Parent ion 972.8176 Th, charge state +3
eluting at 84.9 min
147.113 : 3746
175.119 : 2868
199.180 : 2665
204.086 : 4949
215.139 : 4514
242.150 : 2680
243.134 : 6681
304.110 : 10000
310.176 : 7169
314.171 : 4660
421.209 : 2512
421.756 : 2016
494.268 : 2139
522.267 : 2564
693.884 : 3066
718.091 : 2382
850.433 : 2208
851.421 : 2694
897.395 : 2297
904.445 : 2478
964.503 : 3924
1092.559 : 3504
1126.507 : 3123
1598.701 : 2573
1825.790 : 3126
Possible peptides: {"LEAAHTDLLQLLESEKDLEEAEEYK": "probable, 90%"}
Molecular formula: C127H202N30O48
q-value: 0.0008
Protein match: Tubulin-specific chaperone A (TBCA, P48427)
Species: Bos taurus
Order not fixed by the main ion series: L1-E2, A4-H5, T6-L8, E13-L18, E19-E23
Annotated peaks:
310.176 y2
243.134 b2
314.171 b3
215.139 a2
964.503 b9
147.113 y1
1092.559 b10
851.421 b8
242.150 internal LQ
1598.701 y13
522.267 b5
421.209 y3-H2O
897.395 y7

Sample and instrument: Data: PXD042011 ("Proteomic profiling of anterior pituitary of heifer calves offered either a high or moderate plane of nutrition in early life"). The sample under study is from Bos taurus. Protease used: trypsin. MS/MS on Q Exactive HF, fragmentation by HCD.